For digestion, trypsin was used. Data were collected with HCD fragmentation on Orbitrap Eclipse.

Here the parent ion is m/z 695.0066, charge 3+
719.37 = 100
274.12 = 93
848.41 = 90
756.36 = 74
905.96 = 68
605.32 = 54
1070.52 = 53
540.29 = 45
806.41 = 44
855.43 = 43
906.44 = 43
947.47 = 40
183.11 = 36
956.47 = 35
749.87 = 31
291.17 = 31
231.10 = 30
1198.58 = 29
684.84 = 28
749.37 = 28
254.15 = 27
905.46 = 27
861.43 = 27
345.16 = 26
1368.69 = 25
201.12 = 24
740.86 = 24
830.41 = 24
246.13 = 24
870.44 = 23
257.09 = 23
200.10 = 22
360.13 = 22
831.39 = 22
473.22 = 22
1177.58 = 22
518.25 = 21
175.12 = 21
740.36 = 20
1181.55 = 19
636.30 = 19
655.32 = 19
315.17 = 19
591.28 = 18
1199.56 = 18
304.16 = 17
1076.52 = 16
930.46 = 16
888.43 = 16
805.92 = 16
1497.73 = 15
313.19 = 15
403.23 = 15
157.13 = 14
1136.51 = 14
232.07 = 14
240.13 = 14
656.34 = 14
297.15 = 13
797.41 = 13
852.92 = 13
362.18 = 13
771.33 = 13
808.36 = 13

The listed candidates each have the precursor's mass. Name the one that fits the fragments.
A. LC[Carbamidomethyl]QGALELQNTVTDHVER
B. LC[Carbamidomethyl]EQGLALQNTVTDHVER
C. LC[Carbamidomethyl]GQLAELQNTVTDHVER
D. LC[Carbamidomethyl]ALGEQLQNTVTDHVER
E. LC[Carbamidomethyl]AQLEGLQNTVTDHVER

E, that is, LC[Carbamidomethyl]AQLEGLQNTVTDHVER. The number of matched b and y ions is 13 for A, 13 for B, 13 for C, 14 for D and 20 for E.

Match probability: 0.99
Annotation:
- y1, 175.12
- TV-H2O internal, 183.11
- AQ internal, 200.10
- TV internal, 201.12
- C[Carbamidomethyl]A internal, 232.07
- a2, 246.13
- b2, 274.12
- NTV-H2O internal, 297.15
- y2, 304.16
- AQL internal, 313.19
- NTV internal, 315.17
- b3, 345.16
- C[Carbamidomethyl]AQ internal, 360.13
- y3, 403.23
- b4, 473.22
- y4, 540.29
- y10-NH3^2+, 591.28
- y5, 655.32
- y11^2+, 656.34
- y12^2+, 684.84
- y13-H2O^2+, 740.36
- y13-NH3^2+, 740.86
- y13^2+, 749.37
- y13^2+ isotope, 749.87
- y6, 756.36
- y14-NH3^2+, 797.41
- y14^2+, 805.92
- y7, 855.43
- y15-NH3^2+, 861.43
- y16^2+, 905.46
- y8, 956.47
- y9, 1070.52
- y10-NH3, 1181.55
- y10, 1198.58
- y12, 1368.69
- y13, 1497.73